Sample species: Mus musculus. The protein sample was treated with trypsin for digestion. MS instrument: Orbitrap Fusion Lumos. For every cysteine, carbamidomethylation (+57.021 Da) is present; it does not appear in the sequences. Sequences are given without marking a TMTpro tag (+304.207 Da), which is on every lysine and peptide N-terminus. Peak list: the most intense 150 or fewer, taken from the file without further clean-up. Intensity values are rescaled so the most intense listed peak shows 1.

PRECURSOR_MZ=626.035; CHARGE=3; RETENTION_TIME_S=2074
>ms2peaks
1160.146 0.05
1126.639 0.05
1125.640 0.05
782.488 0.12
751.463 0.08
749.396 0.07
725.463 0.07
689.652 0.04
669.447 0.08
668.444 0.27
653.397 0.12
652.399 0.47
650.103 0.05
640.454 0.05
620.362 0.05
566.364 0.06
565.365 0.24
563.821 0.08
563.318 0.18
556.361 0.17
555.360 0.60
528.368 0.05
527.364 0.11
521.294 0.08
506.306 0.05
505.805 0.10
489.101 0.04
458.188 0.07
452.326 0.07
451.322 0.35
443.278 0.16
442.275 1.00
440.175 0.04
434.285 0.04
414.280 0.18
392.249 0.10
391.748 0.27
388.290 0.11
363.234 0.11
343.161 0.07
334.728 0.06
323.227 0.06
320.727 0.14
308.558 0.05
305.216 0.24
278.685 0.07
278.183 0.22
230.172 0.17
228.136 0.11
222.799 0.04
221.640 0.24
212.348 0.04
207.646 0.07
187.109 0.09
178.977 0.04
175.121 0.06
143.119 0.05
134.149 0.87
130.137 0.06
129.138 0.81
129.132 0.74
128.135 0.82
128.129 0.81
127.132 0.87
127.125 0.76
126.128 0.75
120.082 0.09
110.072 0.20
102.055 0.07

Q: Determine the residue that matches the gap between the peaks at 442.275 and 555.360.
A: The separation is 113.085, consistent with leucine or isoleucine (L/I) at residue mass 113.084.

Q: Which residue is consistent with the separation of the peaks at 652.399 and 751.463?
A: Peak-to-peak difference 99.064; matches valine (V), residue mass 99.068.

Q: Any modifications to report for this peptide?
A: No, nothing to report.

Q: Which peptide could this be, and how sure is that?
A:
1. HLIGGLDDVSNK 0.99

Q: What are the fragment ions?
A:
451.322 y1
565.365 y2
652.399 y3
751.463 y4
442.275 b1
221.640 b1 2+
555.360 b2
278.183 b2 2+
668.444 b3
334.728 b3 2+
725.463 b4
363.234 b4 2+
782.488 b5
391.748 b5 2+
505.805 b7 2+
1125.640 b8
563.318 b8 2+
414.280 a1
527.364 a2
640.454 a3
620.362 precursor-NH3 3+
187.109 internal-VS
228.136 internal-IGG
343.161 internal-GGLD
110.072 immonium H
305.216 whole tag
126.128 reporter ion
127.125 reporter ion
127.132 reporter ion
128.129 reporter ion
128.135 reporter ion
129.132 reporter ion
129.138 reporter ion
130.137 reporter ion
134.149 reporter ion
278.685 b2 2+ 13C
392.249 b5 2+ 13C
443.278 b1 13C
452.326 y1 13C
506.306 b7 2+ 13C
528.368 a2 13C
556.361 b2 13C
563.821 b8 2+ 13C
566.364 y2 13C
653.397 y3 13C
669.447 b3 13C
1126.639 b8 13C